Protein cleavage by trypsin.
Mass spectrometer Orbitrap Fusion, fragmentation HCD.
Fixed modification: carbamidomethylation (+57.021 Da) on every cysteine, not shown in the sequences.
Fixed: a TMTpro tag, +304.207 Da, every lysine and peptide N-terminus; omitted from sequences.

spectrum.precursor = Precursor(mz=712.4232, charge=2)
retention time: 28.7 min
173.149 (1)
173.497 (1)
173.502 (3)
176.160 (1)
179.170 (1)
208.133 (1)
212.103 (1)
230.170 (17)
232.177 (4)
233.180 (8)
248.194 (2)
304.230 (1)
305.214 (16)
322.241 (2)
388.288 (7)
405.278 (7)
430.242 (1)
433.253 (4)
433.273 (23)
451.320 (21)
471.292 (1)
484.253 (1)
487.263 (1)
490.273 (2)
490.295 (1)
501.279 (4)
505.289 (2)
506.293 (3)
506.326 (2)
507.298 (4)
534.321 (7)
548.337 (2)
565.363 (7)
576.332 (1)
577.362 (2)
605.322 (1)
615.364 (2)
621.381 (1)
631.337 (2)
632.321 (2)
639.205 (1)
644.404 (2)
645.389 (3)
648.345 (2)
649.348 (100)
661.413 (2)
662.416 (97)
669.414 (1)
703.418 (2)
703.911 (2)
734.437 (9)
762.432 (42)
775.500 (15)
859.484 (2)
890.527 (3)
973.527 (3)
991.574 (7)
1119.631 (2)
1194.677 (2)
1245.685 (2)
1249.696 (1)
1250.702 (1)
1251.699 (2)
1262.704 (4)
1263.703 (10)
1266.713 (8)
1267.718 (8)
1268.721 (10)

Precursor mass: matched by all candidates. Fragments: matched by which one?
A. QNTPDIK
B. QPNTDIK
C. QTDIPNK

It's C: QTDIPNK. Matched b and y ions: 4 for A, 4 for B and 12 for C.

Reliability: 0.99
Ion assignments: y1 = 451.320 | y2 = 565.363 | y3 = 662.416 | y4 = 775.500 | y5 = 890.527 | y6 = 991.574 | b1 = 433.273 | b2 = 534.321 | b3 = 649.348 | b4 = 762.432 | b5 = 859.484 | b6 = 973.527 | y2-NH3 = 548.337 | y3-H2O = 644.404 | y3-NH3 = 645.389 | b3-H2O = 631.337 | b3-NH3 = 632.321 | a1 = 405.278 | a2 = 506.326 | a4 = 734.437 | prec-H2O^2 = 703.418 | prec-NH3^2 = 703.911 | PN internal = 212.103 | cleaved tag = 305.214